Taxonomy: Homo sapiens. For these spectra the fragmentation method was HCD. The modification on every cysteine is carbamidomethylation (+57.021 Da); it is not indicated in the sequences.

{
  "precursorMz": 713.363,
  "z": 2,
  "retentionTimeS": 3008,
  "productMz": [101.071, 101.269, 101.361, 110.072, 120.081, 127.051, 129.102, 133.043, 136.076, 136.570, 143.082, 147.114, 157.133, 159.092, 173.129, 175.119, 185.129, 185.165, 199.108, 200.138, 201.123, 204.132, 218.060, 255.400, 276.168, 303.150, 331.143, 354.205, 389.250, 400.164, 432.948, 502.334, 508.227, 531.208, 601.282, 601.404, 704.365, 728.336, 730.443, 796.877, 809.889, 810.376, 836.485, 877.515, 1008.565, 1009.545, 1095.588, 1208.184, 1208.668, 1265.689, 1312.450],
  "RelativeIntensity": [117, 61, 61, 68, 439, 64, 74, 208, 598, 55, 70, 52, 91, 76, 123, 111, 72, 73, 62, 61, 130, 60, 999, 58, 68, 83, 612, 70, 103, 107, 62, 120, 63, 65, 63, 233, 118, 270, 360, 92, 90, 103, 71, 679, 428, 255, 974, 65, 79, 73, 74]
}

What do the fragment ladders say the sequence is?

Neutral mass 1424.711 Da (precursor m/z 713.363, 2+).

The y series is read from the C-terminus and starts from water plus a proton (19.018):
y1 175.119: +156.101 = R
y2 276.168: +101.049 = T
y3 389.250: +113.082 = L/I
y4 502.334: +113.084 = L/I
y5 601.404: +99.070 = V
y6 730.443: +129.039 = E
y7 877.515: +147.072 = F
y8 1008.565: +131.050 = M
y9 1095.588: +87.023 = S
y10 1208.668: +113.080 = L/I
y11 1265.689: +57.021 = G
What remains between the final y ion and the whole peptide (MH+)? 160.03 = C(+57.02)

Starting from a proton (1.007), the b series reads from the N-terminus:
b2 218.060: +217.053 = a gap that may be C(+57.02) + G (this step gives no order)
b3 331.143: +113.083 = L/I

The peptide that matches is CGLSMFEVILTR, with a calculated mass of 1424.716 Da. These steps cannot tell L from I.

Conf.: near certain, 99%
Fragment matches: 120.081 [immonium F]; 133.043 [a1]; 173.129 [internal LS-CO]; 175.119 [y1]; 201.123 [internal LS]; 218.060 [b2]; 276.168 [y2]; 303.150 [a3]; 331.143 [b3]; 389.250 [y3]; 400.164 [b4-H2O]; 502.334 [y4]; 531.208 [b5-H2O]; 601.404 [y5]; 704.365 [parent-H2O^2+]; 730.443 [y6]; 877.515 [y7]; 1008.565 [y8]; 1095.588 [y9]; 1208.668 [y10]; 1265.689 [y11]